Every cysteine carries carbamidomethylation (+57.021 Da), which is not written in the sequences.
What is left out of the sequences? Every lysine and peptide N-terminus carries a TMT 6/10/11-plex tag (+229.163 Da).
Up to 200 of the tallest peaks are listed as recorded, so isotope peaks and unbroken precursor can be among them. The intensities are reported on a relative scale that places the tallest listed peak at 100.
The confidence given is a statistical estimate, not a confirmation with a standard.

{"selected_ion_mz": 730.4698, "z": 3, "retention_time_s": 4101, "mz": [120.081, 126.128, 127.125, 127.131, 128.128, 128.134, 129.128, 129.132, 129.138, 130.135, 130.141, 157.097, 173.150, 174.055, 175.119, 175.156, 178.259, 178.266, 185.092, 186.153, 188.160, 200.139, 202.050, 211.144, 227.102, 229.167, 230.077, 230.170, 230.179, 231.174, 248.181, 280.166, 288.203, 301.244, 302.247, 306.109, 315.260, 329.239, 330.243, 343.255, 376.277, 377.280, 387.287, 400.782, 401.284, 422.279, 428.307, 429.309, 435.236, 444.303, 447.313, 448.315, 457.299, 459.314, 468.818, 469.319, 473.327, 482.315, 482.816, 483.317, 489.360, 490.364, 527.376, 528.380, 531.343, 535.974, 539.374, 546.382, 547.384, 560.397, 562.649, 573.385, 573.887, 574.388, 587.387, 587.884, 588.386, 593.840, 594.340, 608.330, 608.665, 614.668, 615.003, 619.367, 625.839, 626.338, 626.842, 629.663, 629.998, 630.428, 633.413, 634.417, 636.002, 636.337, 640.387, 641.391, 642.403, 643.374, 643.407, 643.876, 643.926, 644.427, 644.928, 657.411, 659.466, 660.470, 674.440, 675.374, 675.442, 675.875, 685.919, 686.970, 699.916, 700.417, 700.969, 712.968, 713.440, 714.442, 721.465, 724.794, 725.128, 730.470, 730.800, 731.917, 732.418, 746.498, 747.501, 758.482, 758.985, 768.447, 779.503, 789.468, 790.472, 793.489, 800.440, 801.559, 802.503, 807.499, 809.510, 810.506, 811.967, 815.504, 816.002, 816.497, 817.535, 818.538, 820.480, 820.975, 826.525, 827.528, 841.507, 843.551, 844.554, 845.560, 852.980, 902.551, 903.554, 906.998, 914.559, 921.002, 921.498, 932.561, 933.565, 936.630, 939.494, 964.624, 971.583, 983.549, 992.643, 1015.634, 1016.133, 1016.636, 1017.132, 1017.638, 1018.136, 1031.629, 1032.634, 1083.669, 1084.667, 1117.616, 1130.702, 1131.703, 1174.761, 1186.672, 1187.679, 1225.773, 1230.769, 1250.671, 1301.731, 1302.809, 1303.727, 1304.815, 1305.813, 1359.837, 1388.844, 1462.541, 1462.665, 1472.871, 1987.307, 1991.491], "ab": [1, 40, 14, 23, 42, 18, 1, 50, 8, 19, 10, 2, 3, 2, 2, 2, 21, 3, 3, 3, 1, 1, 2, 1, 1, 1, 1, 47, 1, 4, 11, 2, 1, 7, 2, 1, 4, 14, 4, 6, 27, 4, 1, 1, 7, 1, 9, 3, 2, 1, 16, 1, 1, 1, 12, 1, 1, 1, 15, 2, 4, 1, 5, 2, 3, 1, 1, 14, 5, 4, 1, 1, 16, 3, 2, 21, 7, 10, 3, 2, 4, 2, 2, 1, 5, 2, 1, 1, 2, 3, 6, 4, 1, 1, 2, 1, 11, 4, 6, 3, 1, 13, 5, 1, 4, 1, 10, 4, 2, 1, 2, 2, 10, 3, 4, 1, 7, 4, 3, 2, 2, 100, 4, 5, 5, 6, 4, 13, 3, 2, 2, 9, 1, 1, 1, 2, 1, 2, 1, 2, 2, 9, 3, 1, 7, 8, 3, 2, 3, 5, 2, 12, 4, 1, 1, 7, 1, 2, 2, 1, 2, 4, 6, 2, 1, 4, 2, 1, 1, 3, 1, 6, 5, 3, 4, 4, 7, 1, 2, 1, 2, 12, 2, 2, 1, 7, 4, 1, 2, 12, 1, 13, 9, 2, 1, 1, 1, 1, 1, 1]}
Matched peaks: 376.277 (y1), 447.313 (y2), 560.397 (y3), 674.440 (y4), 789.468 (y5), 902.551 (y6), 1015.634 (y7), 1225.773 (y9), 1388.844 (y10), 343.255 (b1), 444.303 (b2), 801.559 (b3), 401.284 (b3^2), 964.624 (b4), 482.816 (b4^2), 531.343 (b5^2), 1174.761 (b6), 587.884 (b6^2), 644.427 (b7^2), 700.969 (b8^2), 758.482 (b9^2), 815.504 (b10^2), 657.411 (y4-NH3), 685.919 (y10-H2O^2), 315.260 (a1), 936.630 (a4), 724.794 (prec-NH3^3), 730.470 (prec^3), 230.170 (whole tag), 126.128 (reporter), 127.125 (reporter), 127.131 (reporter), 128.128 (reporter), 128.134 (reporter), 129.128 (reporter), 129.132 (reporter), 129.138 (reporter), 130.135 (reporter), 130.141 (reporter), 231.174 (whole tag iso1), 377.280 (y1 iso1), 448.315 (y2 iso1), 483.317 (b4^2 iso1), 588.386 (b6^2 iso1), 644.928 (b7^2 iso1), 675.442 (y4 iso1), 725.128 (prec-NH3^3 iso1), 730.800 (prec^3 iso1), 758.985 (b9^2 iso1), 790.472 (y5 iso1), 816.002 (b10^2 iso1), 816.497 (b10^2 iso2), 903.554 (y6 iso1)
Suggested sequence: LTKYPLLLDNIAK [very strong, 99%]
Modifications: only the fixed ones
Calculated monoisotopic mass: 2188.3804 Da
Precursor error: +3.3 ppm
Share of listed intensity explained: 54%
Cleavages seen: 12 of 12
Order not shown by the fragments: none
Probable second peptide in the scan: VVVDALSGLK, charge 2, m/z 729.97; its peaks: 428.307 (b2), 489.360 (y2), 527.376 (b3), 546.382 (y3), 633.413 (y4), 642.403 (b4), 713.440 (b5), 746.498 (y5), 817.535 (y6), 826.525 (b6), 932.561 (y7), 1031.629 (y8), 1083.669 (b9), 1130.702 (y9)

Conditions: The sample originates from Cricetulus griseus. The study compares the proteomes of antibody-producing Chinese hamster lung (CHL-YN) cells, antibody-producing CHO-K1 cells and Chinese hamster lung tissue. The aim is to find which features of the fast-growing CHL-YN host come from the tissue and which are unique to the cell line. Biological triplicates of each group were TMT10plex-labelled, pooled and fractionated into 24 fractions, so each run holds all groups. Recorded for this sample: tmt channels: CHO-K1-IgG cells, CHL-YN-IgG cells, lung tissue (triplicates); fraction: 23. The enzyme used for digestion was trypsin. Acquisition: HCD on Orbitrap Fusion Lumos.